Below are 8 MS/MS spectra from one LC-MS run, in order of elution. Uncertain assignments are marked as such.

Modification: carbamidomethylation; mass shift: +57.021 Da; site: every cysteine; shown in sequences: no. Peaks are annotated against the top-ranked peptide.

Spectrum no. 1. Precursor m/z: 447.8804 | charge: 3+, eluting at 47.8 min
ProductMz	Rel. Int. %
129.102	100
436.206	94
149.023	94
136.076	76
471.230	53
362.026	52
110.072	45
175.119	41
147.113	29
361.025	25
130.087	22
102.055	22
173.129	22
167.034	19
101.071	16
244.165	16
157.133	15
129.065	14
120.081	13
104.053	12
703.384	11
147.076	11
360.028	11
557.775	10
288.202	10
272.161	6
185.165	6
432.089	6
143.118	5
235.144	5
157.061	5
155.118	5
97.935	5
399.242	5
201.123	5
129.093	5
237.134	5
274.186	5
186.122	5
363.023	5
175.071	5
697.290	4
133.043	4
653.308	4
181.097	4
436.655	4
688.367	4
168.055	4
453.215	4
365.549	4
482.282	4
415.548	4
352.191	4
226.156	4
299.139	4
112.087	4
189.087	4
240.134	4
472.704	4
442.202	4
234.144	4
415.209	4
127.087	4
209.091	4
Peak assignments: no ion series assigned
Ranking: none found
Observed mass: 1340.619 Da

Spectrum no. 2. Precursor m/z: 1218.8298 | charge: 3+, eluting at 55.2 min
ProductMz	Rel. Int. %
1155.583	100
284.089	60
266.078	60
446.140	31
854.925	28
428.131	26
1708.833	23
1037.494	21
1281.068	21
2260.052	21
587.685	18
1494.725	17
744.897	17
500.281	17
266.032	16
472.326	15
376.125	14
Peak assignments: no ion series assigned
Ranking: no confident match
Observed mass: 3653.468 Da

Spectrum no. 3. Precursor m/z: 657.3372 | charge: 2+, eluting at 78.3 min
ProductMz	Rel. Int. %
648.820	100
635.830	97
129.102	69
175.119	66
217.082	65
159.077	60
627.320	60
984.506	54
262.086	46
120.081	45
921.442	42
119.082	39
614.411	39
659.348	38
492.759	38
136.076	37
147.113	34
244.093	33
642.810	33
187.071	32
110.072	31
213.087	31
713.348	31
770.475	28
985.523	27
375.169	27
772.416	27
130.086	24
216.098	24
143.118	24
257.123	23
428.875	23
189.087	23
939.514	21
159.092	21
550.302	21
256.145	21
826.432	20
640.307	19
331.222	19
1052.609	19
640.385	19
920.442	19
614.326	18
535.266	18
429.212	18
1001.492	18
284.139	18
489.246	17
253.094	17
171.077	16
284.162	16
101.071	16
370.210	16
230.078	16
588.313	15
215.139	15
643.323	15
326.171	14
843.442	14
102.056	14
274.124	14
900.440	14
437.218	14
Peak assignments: y1 147.113; y6 713.348; y7 826.432; y8 939.514; y9 1052.609; b2 262.086; b3 375.169; y1-H2O 129.102; y1-NH3 130.086; immonium Y 136.076
Ranking:
- TCLLISYTTNK - likely, 65%
Observed mass: 1312.660 Da

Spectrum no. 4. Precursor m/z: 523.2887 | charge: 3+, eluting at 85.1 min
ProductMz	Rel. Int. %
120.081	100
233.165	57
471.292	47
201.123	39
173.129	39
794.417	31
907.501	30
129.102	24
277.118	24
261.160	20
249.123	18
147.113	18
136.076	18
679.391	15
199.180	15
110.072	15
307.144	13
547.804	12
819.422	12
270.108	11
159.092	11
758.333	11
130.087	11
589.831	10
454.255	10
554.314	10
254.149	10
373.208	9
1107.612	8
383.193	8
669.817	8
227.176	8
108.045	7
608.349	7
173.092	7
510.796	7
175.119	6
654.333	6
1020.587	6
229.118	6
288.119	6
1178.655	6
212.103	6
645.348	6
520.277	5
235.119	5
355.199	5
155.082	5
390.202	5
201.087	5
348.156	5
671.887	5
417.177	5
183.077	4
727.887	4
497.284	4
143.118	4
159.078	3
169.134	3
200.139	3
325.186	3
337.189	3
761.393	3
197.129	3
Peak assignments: no ion series assigned
Ranking: unknown
Observed mass: 1566.844 Da

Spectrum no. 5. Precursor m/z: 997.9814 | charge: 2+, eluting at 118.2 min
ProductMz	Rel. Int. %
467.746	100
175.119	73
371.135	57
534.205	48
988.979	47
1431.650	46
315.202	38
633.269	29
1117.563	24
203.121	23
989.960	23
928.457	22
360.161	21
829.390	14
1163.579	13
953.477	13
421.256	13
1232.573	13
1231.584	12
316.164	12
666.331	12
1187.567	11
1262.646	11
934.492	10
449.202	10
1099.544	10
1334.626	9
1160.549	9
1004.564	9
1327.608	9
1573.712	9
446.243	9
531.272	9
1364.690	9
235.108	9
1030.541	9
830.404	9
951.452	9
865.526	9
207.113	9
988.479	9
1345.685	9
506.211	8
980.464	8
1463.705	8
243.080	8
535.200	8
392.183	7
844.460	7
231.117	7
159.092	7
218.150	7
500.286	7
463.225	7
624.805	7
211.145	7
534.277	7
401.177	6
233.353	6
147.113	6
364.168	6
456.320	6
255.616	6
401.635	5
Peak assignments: no ion series assigned
Ranking: no reliable match
Observed mass: 1993.948 Da

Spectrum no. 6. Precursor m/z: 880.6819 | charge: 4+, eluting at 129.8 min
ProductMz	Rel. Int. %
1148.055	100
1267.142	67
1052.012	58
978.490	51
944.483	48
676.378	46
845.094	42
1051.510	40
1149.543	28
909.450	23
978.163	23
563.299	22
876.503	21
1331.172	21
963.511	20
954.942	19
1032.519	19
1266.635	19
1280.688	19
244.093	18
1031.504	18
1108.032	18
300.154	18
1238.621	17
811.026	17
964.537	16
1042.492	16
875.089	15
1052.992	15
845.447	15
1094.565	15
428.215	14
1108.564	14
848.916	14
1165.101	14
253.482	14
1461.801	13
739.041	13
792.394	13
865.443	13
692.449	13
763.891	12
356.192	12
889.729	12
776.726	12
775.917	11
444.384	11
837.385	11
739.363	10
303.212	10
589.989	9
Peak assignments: no ion series assigned
Ranking: unassigned
Observed mass: 3518.698 Da

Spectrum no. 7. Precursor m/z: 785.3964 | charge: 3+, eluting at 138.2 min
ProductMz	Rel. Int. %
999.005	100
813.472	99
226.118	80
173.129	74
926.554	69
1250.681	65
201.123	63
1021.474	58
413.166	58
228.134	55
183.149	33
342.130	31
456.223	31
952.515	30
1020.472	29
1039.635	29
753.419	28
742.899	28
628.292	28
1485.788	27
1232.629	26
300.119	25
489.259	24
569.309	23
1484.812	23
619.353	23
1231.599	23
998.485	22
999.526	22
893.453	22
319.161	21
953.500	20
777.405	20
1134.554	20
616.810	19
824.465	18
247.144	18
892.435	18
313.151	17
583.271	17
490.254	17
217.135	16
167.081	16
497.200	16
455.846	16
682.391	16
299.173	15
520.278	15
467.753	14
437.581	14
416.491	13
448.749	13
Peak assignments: no ion series assigned
Ranking: not identified
Observed mass: 2353.167 Da

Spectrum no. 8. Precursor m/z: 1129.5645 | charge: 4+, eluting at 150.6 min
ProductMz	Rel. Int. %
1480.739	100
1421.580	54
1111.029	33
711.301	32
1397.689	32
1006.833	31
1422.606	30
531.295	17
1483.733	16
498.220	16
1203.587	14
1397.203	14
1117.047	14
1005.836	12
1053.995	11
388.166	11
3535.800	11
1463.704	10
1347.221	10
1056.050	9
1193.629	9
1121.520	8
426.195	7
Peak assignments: no ion series assigned
Ranking: unidentified
Observed mass: 4514.229 Da

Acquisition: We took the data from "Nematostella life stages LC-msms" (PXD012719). The sample is from Nematostella vectensis. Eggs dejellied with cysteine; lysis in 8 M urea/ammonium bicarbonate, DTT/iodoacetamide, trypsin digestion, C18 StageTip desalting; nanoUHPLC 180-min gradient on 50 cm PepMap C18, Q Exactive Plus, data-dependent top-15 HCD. Protease for the digest: trypsin. Spectra were acquired by HCD fragmentation.